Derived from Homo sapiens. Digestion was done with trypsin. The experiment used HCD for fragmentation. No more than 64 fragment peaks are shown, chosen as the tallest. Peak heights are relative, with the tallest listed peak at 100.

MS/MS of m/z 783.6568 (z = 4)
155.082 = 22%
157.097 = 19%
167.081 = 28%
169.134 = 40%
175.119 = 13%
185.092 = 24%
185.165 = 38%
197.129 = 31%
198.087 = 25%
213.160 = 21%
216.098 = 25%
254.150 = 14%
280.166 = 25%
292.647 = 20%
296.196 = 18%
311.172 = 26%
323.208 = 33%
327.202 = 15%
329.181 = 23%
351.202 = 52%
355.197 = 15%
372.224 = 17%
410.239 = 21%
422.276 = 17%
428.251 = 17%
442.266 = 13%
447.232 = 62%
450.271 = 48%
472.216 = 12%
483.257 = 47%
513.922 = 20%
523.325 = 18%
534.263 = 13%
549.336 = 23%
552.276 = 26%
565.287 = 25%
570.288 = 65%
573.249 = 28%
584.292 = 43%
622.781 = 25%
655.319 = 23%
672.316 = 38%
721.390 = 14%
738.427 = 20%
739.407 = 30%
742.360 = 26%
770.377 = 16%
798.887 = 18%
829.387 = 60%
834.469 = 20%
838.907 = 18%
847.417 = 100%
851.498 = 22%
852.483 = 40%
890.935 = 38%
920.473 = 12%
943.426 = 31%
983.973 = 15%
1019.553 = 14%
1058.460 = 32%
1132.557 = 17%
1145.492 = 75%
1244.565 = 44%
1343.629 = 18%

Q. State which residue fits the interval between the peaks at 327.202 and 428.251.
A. With a residue mass of 101.048, threonine (T) matches the gap of 101.049.

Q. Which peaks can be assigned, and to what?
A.
- y1, 175.119
- y4, 447.232
- y5, 584.292
- y5^2, 292.647
- y6, 655.319
- y7, 742.360
- y8, 829.387
- y9, 943.426
- y9^2, 472.216
- y10, 1058.460
- y11, 1145.492
- y11^2, 573.249
- y12, 1244.565
- y12^2, 622.781
- y13, 1343.629
- y13^2, 672.316
- y15^2, 770.377
- y15^3, 513.922
- y16^2, 798.887
- y17^2, 847.417
- y17^3, 565.287
- y18^2, 890.935
- b2, 213.160
- b3, 327.202
- b4, 428.251
- y17-NH3^2, 838.907
- b4-H2O, 410.239
- b5-H2O, 523.325
- b7-H2O, 738.427
- b7-NH3, 739.407
- b8-H2O, 851.498
- b8-NH3, 852.483
- a2, 185.165
- PG internal, 155.082
- PS-CO internal, 157.097
- PS-H2O internal, 167.081
- PV-CO internal, 169.134
- PS internal, 185.092
- PV internal, 197.129
- NT-H2O internal, 198.087
- NT internal, 216.098
- GPV internal, 254.150
- PVV internal, 296.196
- NTL-H2O internal, 311.172
- NTL internal, 329.181
- PGPV internal, 351.202
- PSLG internal, 355.197
- LNTI internal, 442.266
- PGPVV internal, 450.271
- PSLGQ internal, 483.257
- PGPVVV internal, 549.336
- PSLGQS internal, 570.288

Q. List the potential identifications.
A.
1) LVNTLNTIPSLGQSPGPVVVSN(+0.98)NSSAHGSQR - good, 85%
2) LVNTLNTIPSLGQSPGPVVVSNN(+0.98)SSAHGSQR - speculative, 10%
These differ only in where the modification sits.